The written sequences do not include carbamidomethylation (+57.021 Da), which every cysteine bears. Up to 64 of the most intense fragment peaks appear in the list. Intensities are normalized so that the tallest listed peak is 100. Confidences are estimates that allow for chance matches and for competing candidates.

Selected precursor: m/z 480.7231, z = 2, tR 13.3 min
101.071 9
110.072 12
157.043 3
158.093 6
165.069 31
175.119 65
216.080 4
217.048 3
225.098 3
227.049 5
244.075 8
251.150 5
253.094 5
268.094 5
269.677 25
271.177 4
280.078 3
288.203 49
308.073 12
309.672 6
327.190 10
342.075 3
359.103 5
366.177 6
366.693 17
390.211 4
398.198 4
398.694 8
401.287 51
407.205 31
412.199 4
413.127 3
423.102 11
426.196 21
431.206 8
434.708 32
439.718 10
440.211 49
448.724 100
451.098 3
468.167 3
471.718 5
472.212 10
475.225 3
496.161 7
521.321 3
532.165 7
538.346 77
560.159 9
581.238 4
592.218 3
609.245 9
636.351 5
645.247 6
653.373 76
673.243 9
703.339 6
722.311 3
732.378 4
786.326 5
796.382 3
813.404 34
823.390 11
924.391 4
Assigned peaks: imm(H) at 110.072, y1-NH3 at 158.093, y1 at 175.119, int DH-CO at 225.098, b2-CH4SO at 244.075, int HL at 251.150, int DH at 253.094, y4++ at 269.677, y2-NH3 at 271.177, a2 at 280.078, y2 at 288.203, b2 at 308.073, y5++ at 327.190, b3-CH4SO at 359.103, int DHL at 366.177, y6-H2O++ at 398.198, y6-NH3++ at 398.694, y3 at 401.287, y6++ at 407.205, int CDH at 413.127, b3 at 423.102, parent-CH4SO++ at 448.724, parent-H2O++ at 471.718, parent-NH3++ at 472.212, b4-CH4SO at 496.161, y4-NH3 at 521.321, a4 at 532.165, y4 at 538.346, b4 at 560.159, b5-CH4SO at 609.245, y5-NH3 at 636.351, a5 at 645.247, y5 at 653.373, b5 at 673.243, b6 at 786.326, y6-NH3 at 796.382, y6 at 813.404
Possible identities:
1. M[+15.9949]CDHLIR - very high
Modifications: oxidation on M1
Theoretical neutral mass: 959.4317 Da
Precursor error: -0.1 ppm
Share of listed intensity explained: 73%
Backbone bonds with an ion: 6 of 6
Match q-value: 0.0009
Neutral mass: 959.432 Da
Stretches of unproven order: none

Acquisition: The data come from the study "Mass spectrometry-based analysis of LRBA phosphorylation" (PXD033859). The sample is from Mus musculus. Sample conditions: strain: HEK293T; extract: trypsin digest. The proteins underwent trypsin digestion. MS/MS acquired on Orbitrap Fusion Lumos.